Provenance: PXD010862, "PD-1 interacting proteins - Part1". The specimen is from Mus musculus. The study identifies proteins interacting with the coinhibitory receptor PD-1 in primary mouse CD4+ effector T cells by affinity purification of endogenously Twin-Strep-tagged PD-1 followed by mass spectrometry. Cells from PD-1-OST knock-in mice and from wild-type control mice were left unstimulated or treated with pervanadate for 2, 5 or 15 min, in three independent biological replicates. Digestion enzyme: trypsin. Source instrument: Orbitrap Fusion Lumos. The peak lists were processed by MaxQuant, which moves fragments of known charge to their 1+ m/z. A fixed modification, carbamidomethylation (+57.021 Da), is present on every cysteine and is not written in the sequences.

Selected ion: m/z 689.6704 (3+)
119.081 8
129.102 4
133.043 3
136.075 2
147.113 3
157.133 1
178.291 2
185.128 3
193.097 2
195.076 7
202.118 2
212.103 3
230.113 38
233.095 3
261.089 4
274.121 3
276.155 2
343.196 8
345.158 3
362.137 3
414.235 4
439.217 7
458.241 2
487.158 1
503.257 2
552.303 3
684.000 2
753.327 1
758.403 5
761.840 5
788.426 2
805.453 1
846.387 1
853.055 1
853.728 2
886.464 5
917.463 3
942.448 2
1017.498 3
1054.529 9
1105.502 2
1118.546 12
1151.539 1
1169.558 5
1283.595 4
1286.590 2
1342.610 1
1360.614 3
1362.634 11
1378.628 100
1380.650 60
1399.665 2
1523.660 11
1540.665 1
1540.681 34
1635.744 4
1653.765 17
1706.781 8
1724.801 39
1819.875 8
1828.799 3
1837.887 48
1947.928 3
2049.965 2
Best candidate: TQIAICPNN[Deamidated]HEVHIYEK (0.80) or TQIAICPN[Deamidated]NHEVHIYEK (0.15)
Fragment matches, taking the likeliest candidate:
ion	m/z
y1-H2O	129.10
imm. C(cam)	133.04
imm. Y	136.08
y1	147.11
internal-IA-CO	157.13
internal-IA	185.13
a2	202.12
b2-H2O	212.10
b2	230.11
internal-IC	274.12
y2	276.16
b3	343.20
internal-AIC	345.16
b4	414.24
y3	439.22
internal-IAIC	458.24
internal-CPNN[Deamidated]	487.16
y4	552.30
precursor-NH3+++	684.00
y12-H2O++	761.84
y6	788.43
y7	917.46
y8	1054.53
y9-H2O	1151.54
y9	1169.56
y10	1283.60
y11-H2O	1362.63
b12	1378.63
y11	1380.65
y12-NH3	1523.66
y12	1540.68
y13-H2O	1635.74
y13	1653.77
y14-H2O	1706.78
y14	1724.80
y15-H2O	1819.88
y15	1837.89
y16-H2O	1947.93